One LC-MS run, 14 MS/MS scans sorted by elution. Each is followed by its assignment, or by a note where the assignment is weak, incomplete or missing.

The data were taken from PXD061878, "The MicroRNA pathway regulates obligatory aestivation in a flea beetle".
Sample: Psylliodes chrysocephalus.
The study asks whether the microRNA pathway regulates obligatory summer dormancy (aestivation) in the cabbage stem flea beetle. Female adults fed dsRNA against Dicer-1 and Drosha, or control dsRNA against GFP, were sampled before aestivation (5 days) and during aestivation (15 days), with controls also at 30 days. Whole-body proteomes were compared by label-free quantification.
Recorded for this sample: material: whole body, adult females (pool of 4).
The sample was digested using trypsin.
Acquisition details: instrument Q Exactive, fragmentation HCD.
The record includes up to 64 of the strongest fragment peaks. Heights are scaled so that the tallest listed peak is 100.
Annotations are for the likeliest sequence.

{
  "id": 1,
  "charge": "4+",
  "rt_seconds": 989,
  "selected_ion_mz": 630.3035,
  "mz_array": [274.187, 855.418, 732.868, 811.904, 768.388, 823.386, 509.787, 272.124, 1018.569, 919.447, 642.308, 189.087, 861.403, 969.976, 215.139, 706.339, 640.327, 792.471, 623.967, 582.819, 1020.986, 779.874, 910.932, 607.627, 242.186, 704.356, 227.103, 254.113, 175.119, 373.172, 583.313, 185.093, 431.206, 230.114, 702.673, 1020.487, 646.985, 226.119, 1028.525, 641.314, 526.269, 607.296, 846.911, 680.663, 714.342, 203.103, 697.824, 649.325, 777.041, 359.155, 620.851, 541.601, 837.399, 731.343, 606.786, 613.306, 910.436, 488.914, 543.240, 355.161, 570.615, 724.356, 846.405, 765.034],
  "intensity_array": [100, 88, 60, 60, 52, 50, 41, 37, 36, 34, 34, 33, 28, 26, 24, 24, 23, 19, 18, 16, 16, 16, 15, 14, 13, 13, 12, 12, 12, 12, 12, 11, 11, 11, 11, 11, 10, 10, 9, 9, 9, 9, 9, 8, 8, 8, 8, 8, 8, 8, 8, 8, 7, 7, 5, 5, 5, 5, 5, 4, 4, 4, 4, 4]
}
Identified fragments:
y1 175.12
y2 274.19
y9++ 526.27
y10++ 582.82
y11++ 640.33
y12++ 704.36
y13++ 732.87
y13+++ 488.91
y14++ 768.39
y15++ 811.90
y15+++ 541.60
y16++ 855.42
y16+++ 570.62
y17++ 919.45
y17+++ 613.31
y18++ 969.98
y18+++ 646.99
y19++ 1020.49
y19+++ 680.66
y20+++ 714.34
y22+++ 777.04
b2 189.09
y13-NH3++ 724.36
y16-H2O++ 846.41
y16-NH3++ 846.91
y17-H2O++ 910.44
y17-NH3++ 910.93
b3-H2O 272.12
b4-H2O 359.16
PS internal 185.09
TT internal 203.10
TQ internal 230.11
y19++ M+1 1020.99
Putative peptide: STTSTTTQSSAGQDLAHRPSNDVR via the M+1 peak - very high
Share of listed intensity explained: 60%

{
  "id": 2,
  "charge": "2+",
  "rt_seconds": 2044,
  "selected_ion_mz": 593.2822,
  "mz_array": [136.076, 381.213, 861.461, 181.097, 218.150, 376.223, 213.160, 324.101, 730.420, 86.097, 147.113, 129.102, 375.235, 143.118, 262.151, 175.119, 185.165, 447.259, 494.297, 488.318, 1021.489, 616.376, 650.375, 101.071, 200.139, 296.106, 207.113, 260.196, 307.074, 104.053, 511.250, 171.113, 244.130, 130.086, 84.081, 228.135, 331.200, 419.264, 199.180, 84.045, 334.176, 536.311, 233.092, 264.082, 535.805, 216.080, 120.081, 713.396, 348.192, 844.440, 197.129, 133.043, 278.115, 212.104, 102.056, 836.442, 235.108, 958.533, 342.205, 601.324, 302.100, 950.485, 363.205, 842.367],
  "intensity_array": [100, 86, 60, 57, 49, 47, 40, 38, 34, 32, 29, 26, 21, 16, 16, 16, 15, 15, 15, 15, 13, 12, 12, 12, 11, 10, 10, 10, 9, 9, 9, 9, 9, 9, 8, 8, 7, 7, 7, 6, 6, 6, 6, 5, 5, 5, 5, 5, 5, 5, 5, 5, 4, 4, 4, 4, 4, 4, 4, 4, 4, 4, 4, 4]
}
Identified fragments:
y1 175.12
y2 262.15
y3 375.24
y4 488.32
y5 616.38
y6 730.42
y7 861.46
y8 1021.49
y8++ 511.25
b2 324.10
y6-NH3 713.40
y7-NH3 844.44
a2 296.11
immonium Q-NH3 84.05
immonium L/I 86.10
immonium Q 101.07
immonium M 104.05
immonium C(cam) 133.04
immonium Y 136.08
Putative peptide: YC[Carbamidomethyl]MNQILSR via the M+1 peak - very high
Share of listed intensity explained: 41%

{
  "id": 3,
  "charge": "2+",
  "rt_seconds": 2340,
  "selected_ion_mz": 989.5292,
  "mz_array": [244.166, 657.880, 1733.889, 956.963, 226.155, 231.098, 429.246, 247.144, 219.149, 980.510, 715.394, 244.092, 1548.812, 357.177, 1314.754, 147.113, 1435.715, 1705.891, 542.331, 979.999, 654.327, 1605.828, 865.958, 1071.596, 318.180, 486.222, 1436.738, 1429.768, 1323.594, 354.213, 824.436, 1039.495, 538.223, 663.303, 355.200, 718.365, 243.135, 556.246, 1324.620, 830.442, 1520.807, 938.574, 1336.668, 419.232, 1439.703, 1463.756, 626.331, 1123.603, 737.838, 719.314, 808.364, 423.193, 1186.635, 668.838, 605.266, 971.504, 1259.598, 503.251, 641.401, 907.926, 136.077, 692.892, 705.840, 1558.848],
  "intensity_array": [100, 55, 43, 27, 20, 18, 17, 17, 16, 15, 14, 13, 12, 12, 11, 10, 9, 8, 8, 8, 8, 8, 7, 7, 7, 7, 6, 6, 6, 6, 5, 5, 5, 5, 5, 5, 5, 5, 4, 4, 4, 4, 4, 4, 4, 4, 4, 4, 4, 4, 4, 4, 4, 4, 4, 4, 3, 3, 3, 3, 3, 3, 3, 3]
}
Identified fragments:
y1 147.11
y2 244.17
y4 429.25
y5 542.33
y6 641.40
y9 938.57
y12 1314.75
y12++ 657.88
y13 1429.77
y13++ 715.39
y14 1558.85
y15++ 830.44
y16++ 865.96
b2 247.14
b3 318.18
b4 419.23
b6 663.30
b9 1039.50
b12 1336.67
b12++ 668.84
b13 1435.72
b13++ 718.37
b14 1548.81
b15 1605.83
b16 1733.89
y2-H2O 226.16
y3-H2O 354.21
y3-NH3 355.20
a2 219.15
a14 1520.81
a16 1705.89
precursor-NH3++ 980.51
TE internal 231.10
immonium Y 136.08
Putative peptide: FVATEN[Deamidated]GYRPTVVIGQPK via the M+1 peak - high
Share of listed intensity explained: 72%

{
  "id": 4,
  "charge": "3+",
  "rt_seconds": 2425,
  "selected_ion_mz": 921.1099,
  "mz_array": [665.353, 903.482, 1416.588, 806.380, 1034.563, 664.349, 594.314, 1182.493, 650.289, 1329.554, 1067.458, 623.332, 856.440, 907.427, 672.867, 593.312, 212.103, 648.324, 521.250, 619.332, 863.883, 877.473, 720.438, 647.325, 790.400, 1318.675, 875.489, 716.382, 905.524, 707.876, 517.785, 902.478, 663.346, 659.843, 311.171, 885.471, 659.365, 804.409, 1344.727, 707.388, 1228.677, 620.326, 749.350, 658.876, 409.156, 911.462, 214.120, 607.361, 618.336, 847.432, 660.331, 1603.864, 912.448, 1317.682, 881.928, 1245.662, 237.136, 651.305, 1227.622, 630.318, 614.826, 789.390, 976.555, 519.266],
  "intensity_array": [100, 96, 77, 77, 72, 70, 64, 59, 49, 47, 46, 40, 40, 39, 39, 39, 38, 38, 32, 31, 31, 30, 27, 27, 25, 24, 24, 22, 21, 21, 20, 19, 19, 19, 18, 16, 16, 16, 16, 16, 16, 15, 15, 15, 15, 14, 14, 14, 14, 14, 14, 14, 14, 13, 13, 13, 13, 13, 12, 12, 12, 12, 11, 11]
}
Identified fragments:
y4 521.25
y5 650.29
y6 749.35
y7 806.38
y8 907.43
y9 1067.46
y10 1182.49
y11 1329.55
y12 1416.59
y15++ 863.88
b5 607.36
b6 720.44
b8 905.52
b9 1034.56
b9++ 517.79
b11 1245.66
b11++ 623.33
b12 1344.73
b12++ 672.87
b13++ 716.38
b15++ 847.43
b11-NH3++ 614.83
b12-NH3++ 664.35
b13-NH3++ 707.88
PN internal 212.10
NV internal 214.12
VH internal 237.14
PNV internal 311.17
Putative peptide: KVHELLGQEPNVSFDC[Carbamidomethyl]TGVESC[Carbamidomethyl]VR via the M+1 peak - very high
Share of listed intensity explained: 52%

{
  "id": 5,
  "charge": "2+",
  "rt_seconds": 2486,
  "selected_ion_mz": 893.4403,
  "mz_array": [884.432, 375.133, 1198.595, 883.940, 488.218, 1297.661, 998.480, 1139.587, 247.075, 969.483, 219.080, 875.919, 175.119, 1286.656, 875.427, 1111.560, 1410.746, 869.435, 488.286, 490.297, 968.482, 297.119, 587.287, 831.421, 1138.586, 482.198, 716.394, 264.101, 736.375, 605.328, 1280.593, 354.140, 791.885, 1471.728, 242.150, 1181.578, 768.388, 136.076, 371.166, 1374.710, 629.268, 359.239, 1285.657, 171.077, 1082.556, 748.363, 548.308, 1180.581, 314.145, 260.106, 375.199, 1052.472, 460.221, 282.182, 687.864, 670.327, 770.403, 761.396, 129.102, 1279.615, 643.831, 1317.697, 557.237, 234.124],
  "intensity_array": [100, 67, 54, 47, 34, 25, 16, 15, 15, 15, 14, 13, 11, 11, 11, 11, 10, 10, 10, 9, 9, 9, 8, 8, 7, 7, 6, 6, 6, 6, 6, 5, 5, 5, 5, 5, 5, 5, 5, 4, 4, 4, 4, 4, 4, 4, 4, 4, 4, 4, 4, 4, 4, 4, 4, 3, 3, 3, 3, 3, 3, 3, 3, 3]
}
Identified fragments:
y1 175.12
y3 359.24
y4 488.29
y6 716.39
y7 831.42
y8 968.48
y10 1138.59
y11 1285.66
b3 314.15
b4 371.17
b11 1181.58
b3-NH3 297.12
b4-NH3 354.14
b5-NH3 482.20
b6-NH3 629.27
precursor-NH3++ 883.94
y8 M+1 969.48
y10 M+1 1139.59
y11 M+1 1286.66
Putative peptide: QGQGQFGLHDLDEAIR via the M+2 peak - high; or QGQGQ[Deamidated]FGLHDLDEAIR via the M+1 peak - very low
Deamidation and a 13C precursor both add about 1 Da.
Share of listed intensity explained: 26%

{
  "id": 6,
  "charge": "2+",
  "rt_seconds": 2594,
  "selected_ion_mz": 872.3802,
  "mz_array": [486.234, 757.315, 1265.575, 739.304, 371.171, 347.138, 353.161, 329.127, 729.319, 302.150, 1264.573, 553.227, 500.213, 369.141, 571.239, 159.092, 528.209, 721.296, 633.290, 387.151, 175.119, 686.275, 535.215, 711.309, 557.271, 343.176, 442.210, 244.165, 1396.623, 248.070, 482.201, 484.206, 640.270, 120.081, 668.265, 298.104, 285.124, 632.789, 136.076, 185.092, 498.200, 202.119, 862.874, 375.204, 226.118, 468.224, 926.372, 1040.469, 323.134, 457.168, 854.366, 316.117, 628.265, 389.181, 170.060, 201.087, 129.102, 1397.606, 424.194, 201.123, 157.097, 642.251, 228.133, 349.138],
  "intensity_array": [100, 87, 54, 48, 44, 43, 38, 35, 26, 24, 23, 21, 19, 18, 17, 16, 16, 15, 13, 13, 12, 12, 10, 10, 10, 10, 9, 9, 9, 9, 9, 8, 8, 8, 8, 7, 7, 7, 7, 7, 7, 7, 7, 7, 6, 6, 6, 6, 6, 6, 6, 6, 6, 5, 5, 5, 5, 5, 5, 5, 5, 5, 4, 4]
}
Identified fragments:
y1 175.12
y7 926.37
y10 1264.57
y10++ 632.79
b2 248.07
b3 347.14
b3-H2O 329.13
immonium F 120.08
y10++ M+1 633.29
y10 M+1 1265.58
Putative peptide: C[Carbamidomethyl]SVMPQLNEC[Carbamidomethyl]FNSR via the M+2 peak - moderate

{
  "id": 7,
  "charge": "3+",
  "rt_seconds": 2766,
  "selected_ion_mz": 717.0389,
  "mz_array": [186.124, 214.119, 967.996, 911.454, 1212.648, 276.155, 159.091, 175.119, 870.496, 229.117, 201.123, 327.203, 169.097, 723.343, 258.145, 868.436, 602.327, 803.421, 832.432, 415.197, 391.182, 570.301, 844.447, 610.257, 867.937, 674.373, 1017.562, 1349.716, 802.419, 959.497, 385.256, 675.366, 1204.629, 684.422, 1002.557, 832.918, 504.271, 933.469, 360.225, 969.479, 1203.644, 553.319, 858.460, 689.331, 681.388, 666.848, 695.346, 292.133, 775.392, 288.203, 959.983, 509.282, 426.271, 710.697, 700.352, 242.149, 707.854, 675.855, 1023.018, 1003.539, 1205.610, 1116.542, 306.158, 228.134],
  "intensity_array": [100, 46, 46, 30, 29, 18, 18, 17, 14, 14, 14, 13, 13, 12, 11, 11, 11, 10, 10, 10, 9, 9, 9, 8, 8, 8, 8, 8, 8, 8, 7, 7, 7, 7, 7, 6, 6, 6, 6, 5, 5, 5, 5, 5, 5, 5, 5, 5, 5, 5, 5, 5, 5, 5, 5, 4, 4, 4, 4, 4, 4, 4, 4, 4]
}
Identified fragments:
y2 276.16
y3 391.18
y4 504.27
y6 674.37
y7 803.42
y11 1212.65
y12 1349.72
y14++ 775.39
y16++ 867.94
y17++ 911.45
y18++ 968.00
b2 214.12
b3 327.20
y2-H2O 258.15
y12-NH3++ 666.85
a2 186.12
precursor-H2O+++ 710.70
PA internal 169.10
LS internal 201.12
LD internal 229.12
QI internal 242.15
HPA internal 306.16
y16++ M+1 868.44
Putative peptide: NVLSANAEHPAQIEGLLDEK via the M+1 peak - very high
Share of listed intensity explained: 59%

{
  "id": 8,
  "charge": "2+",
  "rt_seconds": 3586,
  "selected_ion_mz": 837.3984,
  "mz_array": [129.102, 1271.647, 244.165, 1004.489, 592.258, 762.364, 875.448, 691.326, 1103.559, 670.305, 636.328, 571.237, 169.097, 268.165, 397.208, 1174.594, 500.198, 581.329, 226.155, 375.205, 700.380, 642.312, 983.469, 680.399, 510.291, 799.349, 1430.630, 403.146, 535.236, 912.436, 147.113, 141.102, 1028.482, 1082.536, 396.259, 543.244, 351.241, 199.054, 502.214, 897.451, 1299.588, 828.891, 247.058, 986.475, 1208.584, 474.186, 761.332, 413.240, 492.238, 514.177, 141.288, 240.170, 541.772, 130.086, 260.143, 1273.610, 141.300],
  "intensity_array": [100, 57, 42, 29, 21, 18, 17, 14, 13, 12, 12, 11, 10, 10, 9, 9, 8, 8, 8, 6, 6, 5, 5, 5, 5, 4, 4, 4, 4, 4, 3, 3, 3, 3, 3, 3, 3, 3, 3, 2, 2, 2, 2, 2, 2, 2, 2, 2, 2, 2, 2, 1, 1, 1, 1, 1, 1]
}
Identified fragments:
y1 147.11
y2 244.17
y3 375.21
y4 535.24
y5 592.26
y6 691.33
y7 762.36
y8 875.45
y9 1004.49
y10 1103.56
y11 1174.59
y12 1271.65
y12++ 636.33
y13++ 700.38
b3 403.15
b4 500.20
b5 571.24
b6 670.31
b7 799.35
b8 912.44
b9 983.47
b9++ 492.24
b10 1082.54
b10++ 541.77
b12 1299.59
b13 1430.63
y1-H2O 129.10
y1-NH3 130.09
y2-H2O 226.16
y9-H2O 986.48
a2 247.06
a5 543.24
a6 642.31
precursor-NH3++ 828.89
PA-CO internal 141.10
PA internal 169.10
MK internal 260.14
PAV internal 268.17
KPAV internal 396.26
PAVE internal 397.21
AVEL internal 413.24
PAVEL internal 510.29
PAVELA internal 581.33
Putative peptide: C[Pyro-carbamidomethyl]MKPAVELAVGC[Carbamidomethyl]MPK - moderate

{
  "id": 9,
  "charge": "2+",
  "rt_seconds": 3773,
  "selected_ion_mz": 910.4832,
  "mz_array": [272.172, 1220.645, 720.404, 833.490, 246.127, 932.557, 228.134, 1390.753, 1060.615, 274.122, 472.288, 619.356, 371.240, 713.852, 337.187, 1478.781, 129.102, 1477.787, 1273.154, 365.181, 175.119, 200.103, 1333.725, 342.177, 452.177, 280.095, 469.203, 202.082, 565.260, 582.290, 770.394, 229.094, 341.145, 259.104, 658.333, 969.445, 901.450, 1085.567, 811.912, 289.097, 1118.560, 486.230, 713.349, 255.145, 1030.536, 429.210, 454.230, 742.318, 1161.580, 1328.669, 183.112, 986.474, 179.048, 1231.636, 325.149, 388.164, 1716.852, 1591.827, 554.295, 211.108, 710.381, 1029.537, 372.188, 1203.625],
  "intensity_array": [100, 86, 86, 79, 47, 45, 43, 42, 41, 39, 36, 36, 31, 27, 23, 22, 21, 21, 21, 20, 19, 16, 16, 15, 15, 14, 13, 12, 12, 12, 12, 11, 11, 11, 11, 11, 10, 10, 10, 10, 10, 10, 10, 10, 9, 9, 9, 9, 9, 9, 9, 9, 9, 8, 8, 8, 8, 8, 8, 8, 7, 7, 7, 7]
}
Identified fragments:
y1 175.12
y2 272.17
y3 371.24
y4 472.29
y5 619.36
y6 720.40
y7 833.49
y8 932.56
y9 1060.62
y10 1220.65
y11 1333.73
y12 1390.75
y13 1477.79
y14 1591.83
b2 228.13
b3 342.18
b4 429.21
b5 486.23
b9 986.47
y2-NH3 255.15
y10-NH3 1203.63
b2-NH3 211.11
b3-NH3 325.15
b5-NH3 469.20
b6-NH3 582.29
b7-NH3 742.32
b9-NH3 969.45
NS internal 202.08
NN internal 229.09
LC[Carbamidomethyl]-CO internal 246.13
NSG internal 259.10
LC[Carbamidomethyl] internal 274.12
C[Carbamidomethyl]Q internal 289.10
NSGL internal 372.19
C[Carbamidomethyl]QV internal 388.16
y13 M+1 1478.78
Putative peptide: LNNSGLC[Carbamidomethyl]QVITFTVPR via the M+1 peak - very high
Share of listed intensity explained: 74%

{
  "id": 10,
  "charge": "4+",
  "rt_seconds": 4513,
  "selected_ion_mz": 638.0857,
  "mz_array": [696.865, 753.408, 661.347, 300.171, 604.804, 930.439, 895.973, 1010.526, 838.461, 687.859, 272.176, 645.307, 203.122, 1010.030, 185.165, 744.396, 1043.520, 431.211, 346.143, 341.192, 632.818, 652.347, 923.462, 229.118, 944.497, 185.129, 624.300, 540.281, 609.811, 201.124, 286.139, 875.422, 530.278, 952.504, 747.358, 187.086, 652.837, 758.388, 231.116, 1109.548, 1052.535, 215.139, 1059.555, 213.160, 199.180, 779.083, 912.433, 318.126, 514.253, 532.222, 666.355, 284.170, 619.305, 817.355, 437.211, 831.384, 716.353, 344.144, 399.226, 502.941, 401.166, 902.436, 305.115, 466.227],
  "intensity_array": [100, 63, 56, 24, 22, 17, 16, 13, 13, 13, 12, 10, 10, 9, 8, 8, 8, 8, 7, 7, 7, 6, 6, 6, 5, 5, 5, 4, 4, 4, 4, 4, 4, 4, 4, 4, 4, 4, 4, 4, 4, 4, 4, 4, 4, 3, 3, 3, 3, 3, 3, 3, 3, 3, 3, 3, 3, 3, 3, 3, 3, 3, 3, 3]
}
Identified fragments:
y2 284.17
y3 341.19
y9 923.46
y10++ 540.28
y11++ 604.80
y12++ 661.35
y13++ 696.87
y14++ 753.41
y16++ 838.46
y17++ 895.97
y19++ 1010.03
y20++ 1059.56
b2 300.17
b3 431.21
b4 530.28
b5 645.31
b6 758.39
b8 930.44
b9 1043.52
y12-H2O++ 652.35
y12-NH3++ 652.84
y13-H2O++ 687.86
y14-H2O++ 744.40
b8-H2O 912.43
a2 272.18
LA internal 185.13
DI-CO internal 201.12
MV-CO internal 203.12
DI internal 229.12
MV internal 231.12
IDG internal 286.14
WM internal 318.13
DID internal 344.14
MVD internal 346.14
IDGL internal 399.23
DIDG internal 401.17
LEGH internal 437.21
WMVD internal 532.22
y19++ M+1 1010.53
Putative peptide: IWMVDIDGLLALERPEGGLEGHK via the M+1 peak - very high
Share of listed intensity explained: 84%

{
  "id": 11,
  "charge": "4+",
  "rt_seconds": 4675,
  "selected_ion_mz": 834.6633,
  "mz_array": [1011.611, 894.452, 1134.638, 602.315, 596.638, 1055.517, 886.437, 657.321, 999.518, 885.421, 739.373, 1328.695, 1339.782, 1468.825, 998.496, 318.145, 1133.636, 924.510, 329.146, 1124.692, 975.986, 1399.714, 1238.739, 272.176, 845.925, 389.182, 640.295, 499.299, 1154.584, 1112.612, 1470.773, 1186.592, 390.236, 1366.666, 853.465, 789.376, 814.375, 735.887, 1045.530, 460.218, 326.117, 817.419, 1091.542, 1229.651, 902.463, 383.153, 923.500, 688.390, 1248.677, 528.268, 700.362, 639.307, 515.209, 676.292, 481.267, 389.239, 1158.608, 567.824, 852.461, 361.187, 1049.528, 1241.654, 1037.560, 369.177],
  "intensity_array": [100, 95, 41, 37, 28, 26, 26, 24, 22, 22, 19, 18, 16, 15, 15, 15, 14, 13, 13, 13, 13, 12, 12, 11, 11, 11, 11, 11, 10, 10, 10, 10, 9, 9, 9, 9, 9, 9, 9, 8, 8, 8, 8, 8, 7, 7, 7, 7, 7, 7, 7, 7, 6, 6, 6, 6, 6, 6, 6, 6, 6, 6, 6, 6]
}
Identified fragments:
y4 390.24
y6 602.32
y7 739.37
y8 886.44
y9 999.52
y10 1112.61
y11 1241.65
y12 1328.70
y13 1399.71
y13++ 700.36
y14 1470.77
y14++ 735.89
y15++ 817.42
y16++ 845.93
y17++ 894.45
y17+++ 596.64
y18++ 975.99
b7 814.38
b8 885.42
b9 998.50
b10 1055.52
b11 1154.58
y7-H2O++ 361.19
b13-H2O 1366.67
a2 272.18
YPG internal 318.15
EQA internal 329.15
PGYA internal 389.18
PGYAA internal 460.22
Putative peptide: WLGEQAEALGVETYPGYAASEILFHPDGSVK via the M+1 peak - very high
Share of listed intensity explained: 53%

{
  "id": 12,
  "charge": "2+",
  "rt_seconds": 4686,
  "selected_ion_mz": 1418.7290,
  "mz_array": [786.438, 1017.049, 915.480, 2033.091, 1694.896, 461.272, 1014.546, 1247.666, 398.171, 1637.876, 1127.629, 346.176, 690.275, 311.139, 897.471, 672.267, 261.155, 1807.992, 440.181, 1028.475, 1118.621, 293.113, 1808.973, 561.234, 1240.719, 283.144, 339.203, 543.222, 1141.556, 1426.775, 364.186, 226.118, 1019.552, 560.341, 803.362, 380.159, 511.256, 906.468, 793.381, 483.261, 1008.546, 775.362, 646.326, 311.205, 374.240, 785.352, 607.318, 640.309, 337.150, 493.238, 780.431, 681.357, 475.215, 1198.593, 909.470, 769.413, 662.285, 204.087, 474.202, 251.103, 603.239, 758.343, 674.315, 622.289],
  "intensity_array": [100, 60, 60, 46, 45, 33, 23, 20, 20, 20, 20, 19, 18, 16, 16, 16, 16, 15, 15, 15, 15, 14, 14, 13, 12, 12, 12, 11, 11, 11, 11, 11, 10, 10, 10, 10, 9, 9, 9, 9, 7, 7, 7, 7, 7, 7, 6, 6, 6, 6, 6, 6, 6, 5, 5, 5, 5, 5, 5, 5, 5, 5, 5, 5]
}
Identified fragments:
y2 261.16
y3 374.24
y4 461.27
y5 560.34
y7 786.44
y8 915.48
y9 1014.55
y10 1127.63
y11 1240.72
y13 1426.78
y15 1637.88
y16 1694.90
y17 1807.99
y20 2033.09
y20++ 1017.05
b3 364.19
b4 511.26
b5 674.32
b6 803.36
b9 1028.48
b10 1141.56
y7-NH3 769.41
y8-H2O 897.47
b3-H2O 346.18
b6-H2O 785.35
a4 483.26
a5 646.33
a6 775.36
PGA internal 226.12
SY internal 251.10
YF-CO internal 283.14
YE internal 293.11
YF internal 311.14
PGAL internal 339.20
SYF-H2O internal 380.16
SYF internal 398.17
FYE internal 440.18
YFY internal 474.20
SYFY internal 561.23
Putative peptide: ISYFYEPGALGPNGELLVEPEVSLNK via the M+1 peak - very high
Share of listed intensity explained: 78%

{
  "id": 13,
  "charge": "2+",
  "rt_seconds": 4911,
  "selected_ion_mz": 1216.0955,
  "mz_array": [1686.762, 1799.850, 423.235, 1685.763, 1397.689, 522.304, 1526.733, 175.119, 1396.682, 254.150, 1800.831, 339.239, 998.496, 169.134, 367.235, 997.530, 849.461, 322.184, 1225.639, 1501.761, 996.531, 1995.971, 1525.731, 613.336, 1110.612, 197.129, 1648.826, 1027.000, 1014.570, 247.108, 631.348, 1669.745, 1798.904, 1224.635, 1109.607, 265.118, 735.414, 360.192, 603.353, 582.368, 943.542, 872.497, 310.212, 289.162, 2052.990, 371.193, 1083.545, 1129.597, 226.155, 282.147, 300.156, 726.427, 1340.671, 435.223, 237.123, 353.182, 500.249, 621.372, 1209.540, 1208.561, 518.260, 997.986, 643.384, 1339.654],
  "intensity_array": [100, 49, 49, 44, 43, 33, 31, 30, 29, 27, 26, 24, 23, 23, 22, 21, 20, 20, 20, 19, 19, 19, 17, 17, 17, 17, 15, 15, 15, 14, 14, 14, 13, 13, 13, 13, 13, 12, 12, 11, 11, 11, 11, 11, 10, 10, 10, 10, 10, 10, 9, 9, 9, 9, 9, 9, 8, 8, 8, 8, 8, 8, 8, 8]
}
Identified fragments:
y1 175.12
y2 322.18
y3 423.24
y4 522.30
y5 621.37
y6 735.41
y7 849.46
y8 996.53
y9 1109.61
y10 1224.64
y11 1339.65
y12 1396.68
y13 1525.73
y14 1685.76
y17++ 997.99
b2 265.12
b4 435.22
b6 631.35
b2-H2O 247.11
b3-H2O 360.19
b6-H2O 613.34
b7-H2O 726.43
a2 237.12
a6 603.35
GPV internal 254.15
PVI internal 310.21
LGPV internal 367.24
y8 M+1 997.53
y17++ M+1 998.50
y9 M+1 1110.61
y10 M+1 1225.64
y12 M+1 1397.69
y13 M+1 1526.73
y14 M+1 1686.76
Putative peptide: YTLGPVIC[Carbamidomethyl]EGDDLFNNVVTFR via the M+2 peak - very high
Share of listed intensity explained: 64%

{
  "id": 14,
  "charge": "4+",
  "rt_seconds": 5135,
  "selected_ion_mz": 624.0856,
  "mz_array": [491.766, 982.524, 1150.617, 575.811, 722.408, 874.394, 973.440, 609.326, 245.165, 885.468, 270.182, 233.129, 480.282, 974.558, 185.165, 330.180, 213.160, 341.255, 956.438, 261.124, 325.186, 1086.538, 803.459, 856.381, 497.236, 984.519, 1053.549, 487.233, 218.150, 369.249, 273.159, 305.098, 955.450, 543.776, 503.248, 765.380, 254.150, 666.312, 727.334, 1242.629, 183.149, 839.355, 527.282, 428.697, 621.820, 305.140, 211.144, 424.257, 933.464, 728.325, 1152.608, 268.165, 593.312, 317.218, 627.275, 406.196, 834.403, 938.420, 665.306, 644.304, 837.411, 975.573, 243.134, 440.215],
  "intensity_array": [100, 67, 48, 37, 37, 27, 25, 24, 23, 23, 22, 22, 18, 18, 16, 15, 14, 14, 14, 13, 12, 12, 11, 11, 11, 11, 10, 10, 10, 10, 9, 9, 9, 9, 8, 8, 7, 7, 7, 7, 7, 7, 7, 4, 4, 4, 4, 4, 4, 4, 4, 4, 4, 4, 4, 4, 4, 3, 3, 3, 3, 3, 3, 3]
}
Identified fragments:
y2 218.15
y3 317.22
y4 480.28
y5 609.33
y6 722.41
y7 885.47
y8 982.52
y8++ 491.77
y9++ 527.28
y10 1150.62
y10++ 575.81
b3 268.17
b5 497.24
b6 644.30
b8 874.39
b10 1086.54
b12 1242.63
b6-NH3 627.28
b7-H2O 727.33
b7-NH3 728.33
b8-H2O 856.38
b9-H2O 955.45
b9-NH3 956.44
PI-CO internal 183.15
VI-CO internal 185.17
PI internal 211.14
VI internal 213.16
PY-CO internal 233.13
LE internal 243.13
GVP internal 254.15
PY internal 261.12
IVG internal 270.18
PIN internal 325.19
VIVG internal 369.25
YLE internal 406.20
PIND internal 440.22
PYLE internal 503.25
PYLEY internal 666.31
PYLEYV internal 765.38
Putative peptide: GPINDFTEVIVGVPAPYLEYVAK via the M+2 peak - very high
Share of listed intensity explained: 75%